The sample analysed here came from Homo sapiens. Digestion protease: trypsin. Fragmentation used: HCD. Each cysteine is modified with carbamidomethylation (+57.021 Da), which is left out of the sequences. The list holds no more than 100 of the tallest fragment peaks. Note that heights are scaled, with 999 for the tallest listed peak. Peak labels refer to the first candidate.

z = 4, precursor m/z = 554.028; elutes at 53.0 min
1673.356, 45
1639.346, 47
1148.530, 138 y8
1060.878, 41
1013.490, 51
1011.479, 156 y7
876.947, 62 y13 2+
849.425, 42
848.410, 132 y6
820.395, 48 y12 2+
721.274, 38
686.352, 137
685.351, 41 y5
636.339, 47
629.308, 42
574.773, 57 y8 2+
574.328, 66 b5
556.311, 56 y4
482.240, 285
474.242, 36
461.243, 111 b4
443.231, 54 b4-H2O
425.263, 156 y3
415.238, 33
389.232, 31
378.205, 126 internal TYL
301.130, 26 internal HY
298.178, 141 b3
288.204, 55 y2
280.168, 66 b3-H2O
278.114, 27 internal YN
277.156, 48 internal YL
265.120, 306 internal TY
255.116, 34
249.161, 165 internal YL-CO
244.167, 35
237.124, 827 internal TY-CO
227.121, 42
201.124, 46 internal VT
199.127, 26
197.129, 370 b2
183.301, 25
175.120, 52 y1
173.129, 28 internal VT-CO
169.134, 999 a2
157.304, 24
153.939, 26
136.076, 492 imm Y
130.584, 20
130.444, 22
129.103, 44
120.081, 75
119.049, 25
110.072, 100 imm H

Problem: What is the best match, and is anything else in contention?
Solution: PVTYLYNTLHYYEMHLR, almost certain

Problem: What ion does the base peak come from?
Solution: m/z 169.134: a2, the first 2 residues (PV), charge 1+, minus CO.